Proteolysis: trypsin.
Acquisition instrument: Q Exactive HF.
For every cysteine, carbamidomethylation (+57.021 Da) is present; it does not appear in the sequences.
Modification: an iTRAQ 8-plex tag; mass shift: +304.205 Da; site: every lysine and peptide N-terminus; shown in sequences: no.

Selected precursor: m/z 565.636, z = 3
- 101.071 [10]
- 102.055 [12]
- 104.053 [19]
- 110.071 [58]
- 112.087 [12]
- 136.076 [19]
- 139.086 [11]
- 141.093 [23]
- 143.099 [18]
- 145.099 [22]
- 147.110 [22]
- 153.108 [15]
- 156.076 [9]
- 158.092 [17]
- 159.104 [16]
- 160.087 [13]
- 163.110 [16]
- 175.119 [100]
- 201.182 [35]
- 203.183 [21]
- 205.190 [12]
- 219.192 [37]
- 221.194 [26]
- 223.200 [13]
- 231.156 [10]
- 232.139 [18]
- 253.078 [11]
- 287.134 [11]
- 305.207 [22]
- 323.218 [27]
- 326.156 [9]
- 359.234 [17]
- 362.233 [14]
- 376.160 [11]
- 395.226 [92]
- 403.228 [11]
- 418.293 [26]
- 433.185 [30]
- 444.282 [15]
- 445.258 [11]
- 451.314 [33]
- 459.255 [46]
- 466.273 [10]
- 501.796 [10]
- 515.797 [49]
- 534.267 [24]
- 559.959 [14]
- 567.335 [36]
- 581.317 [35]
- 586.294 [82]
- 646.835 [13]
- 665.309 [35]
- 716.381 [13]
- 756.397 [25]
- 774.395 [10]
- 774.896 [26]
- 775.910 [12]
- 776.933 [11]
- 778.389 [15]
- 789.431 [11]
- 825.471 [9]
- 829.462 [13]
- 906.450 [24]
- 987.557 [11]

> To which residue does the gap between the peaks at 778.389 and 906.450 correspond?
A residue mass of 128.059, that of glutamine (Q), matches the observed gap of 128.061.

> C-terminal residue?
That is arginine (R).

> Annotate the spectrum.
{"immonium Q": 101.071, "immonium E": 102.055, "immonium M": 104.053, "immonium R-NH3": 112.087, "y1-NH3": 158.092, "y1": 175.119, "b1 2+": 231.156, "y2-NH3": 287.134, "b4 2+": 395.226, "y3": 403.228, "b5 2+": 459.255, "b6 2+": 515.797, "y4": 534.267, "p-NH3 3+": 559.959, "b7 2+": 581.317, "b8 2+": 646.835, "y5": 665.309, "y6": 778.389, "y7": 906.450}

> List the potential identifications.
RVNDQLMMVER - high, 99%